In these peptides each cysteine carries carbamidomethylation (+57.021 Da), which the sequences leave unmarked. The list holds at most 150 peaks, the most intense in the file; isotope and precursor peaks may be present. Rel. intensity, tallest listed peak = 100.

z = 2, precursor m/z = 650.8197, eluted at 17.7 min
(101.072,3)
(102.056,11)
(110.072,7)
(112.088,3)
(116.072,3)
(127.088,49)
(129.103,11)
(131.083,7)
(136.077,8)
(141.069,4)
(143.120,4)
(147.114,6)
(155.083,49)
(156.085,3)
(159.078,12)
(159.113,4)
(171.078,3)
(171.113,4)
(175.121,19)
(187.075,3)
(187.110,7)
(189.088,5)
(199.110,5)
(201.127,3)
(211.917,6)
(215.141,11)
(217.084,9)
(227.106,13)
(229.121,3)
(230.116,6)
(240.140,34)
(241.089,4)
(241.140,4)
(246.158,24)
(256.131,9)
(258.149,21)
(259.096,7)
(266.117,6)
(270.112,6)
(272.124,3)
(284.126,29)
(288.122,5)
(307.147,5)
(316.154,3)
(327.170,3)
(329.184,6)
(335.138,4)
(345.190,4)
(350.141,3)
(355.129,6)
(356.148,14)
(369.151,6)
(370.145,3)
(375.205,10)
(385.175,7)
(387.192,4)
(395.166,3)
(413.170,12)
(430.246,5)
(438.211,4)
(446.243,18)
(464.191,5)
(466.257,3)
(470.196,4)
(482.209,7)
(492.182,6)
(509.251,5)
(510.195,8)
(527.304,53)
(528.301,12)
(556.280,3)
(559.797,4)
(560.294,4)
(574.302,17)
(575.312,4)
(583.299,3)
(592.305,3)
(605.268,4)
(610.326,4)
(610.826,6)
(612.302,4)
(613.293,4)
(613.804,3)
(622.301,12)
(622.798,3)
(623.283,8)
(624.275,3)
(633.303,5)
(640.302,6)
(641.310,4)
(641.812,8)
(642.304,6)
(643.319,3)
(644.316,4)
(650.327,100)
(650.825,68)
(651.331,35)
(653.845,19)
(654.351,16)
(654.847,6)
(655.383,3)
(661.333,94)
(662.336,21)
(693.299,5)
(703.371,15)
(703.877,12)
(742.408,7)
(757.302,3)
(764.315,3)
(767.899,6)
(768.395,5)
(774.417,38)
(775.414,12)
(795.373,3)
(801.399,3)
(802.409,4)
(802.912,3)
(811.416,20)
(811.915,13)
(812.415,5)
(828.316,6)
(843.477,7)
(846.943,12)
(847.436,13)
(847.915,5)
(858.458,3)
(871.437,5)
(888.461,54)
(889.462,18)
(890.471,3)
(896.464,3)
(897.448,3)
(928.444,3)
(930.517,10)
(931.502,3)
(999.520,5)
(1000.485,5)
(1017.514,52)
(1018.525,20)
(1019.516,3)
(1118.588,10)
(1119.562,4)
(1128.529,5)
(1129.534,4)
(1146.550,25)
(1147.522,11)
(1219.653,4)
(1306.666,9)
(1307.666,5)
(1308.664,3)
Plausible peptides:
- GPEENLSQAEAR: confident
Elemental formula: C52H85N17O22
Calculated monoisotopic mass: 1299.6055 Da
Precursor mass error: +14.9 ppm
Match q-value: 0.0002
Source protein: Procollagen-lysine,2-oxoglutarate 5-dioxygenase 2 (PLOD2, O00469)
Location: 361-372
Species: Homo sapiens
Order not fixed by the main ion series: none
Fragment matches: 101.072 imm. Q, 102.056 imm. E, 112.088 imm. R-NH3, 127.088 a2, 155.083 b2, 156.085 b2 isotope, 175.121 y1, 199.110 int(PE-CO), 201.127 int(LS), 227.106 int(PE), 246.158 y2, 256.131 a3, 259.096 int(EE), 266.117 b3-H2O, 284.126 b3, 329.184 int(LSQ), 356.148 int(PEE), 375.205 y3, 385.175 a4, 395.166 b4-H2O, 413.170 b4, 446.243 y4, 470.196 int(PEEN), 509.251 y9++, 510.195 b5-NH3, 556.280 y5-H2O, 574.302 y5, 612.302 a6, 613.293 y11-H2O++, 622.301 y11++, 622.798 y11++ isotope, 623.283 b6-NH3, 640.302 b6, 641.310 b6 isotope, 641.812 prec-H2O++, 642.304 prec-NH3++, 643.319 y6-H2O, 644.316 y6-NH3, 661.333 y6, 662.336 y6 isotope, 774.417 y7, 775.414 y7 isotope, 871.437 y8-NH3, 888.461 y8, 889.462 y8 isotope, 890.471 y8 2nd isotope, 1000.485 y9-NH3, 1017.514 y9, 1018.525 y9 isotope, 1128.529 y10-H2O, 1129.534 y10-H2O isotope, 1146.550 y10

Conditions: Sample source (organism): Homo sapiens. Recorded for this sample: strain: HK-2; material: cells. The proteins underwent trypsin digestion. The peptide ions were fragmented by HCD; the mass spectrometer was Q Exactive.